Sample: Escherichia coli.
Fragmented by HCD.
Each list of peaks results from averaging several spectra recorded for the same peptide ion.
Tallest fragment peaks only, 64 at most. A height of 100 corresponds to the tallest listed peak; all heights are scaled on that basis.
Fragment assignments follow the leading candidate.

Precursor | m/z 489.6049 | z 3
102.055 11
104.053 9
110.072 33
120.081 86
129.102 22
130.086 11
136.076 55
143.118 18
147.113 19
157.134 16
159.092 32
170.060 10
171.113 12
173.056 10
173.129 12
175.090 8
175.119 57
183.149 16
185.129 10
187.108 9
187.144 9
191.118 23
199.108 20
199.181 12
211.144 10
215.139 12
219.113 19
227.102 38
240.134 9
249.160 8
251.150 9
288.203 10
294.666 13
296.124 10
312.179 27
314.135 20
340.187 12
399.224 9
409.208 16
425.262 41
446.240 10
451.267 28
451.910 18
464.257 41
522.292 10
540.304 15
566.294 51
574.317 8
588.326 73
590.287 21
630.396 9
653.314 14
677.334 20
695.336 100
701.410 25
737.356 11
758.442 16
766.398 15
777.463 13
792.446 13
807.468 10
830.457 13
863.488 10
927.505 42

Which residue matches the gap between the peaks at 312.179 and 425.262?
The peaks are 113.083 apart, matching leucine or isoleucine (L/I) with residue mass 113.084.

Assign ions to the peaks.
y(1) at 175.119 | y(2) at 312.179 | y(3) at 425.262 | y(4) at 588.326 | y(4)++ at 294.666 | y(5) at 701.410 | y(6) at 830.457 | y(7) at 927.505 | y(7)++ at 464.257 | y(11)+++ at 451.910 | b(2) at 211.144 | b(3) at 340.187 | b(5) at 540.304 | b(7) at 766.398 | b(4)-H2O at 409.208 | b(5)-H2O at 522.292 | a(2) at 183.149 | PES-H2O internal at 296.124 | PES internal at 314.135 | PESLPE internal at 653.314 | Imm-E at 102.055 | Imm-H at 110.072 | Imm-Y at 136.076

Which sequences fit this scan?
1. LPESLPEIYLHR 99%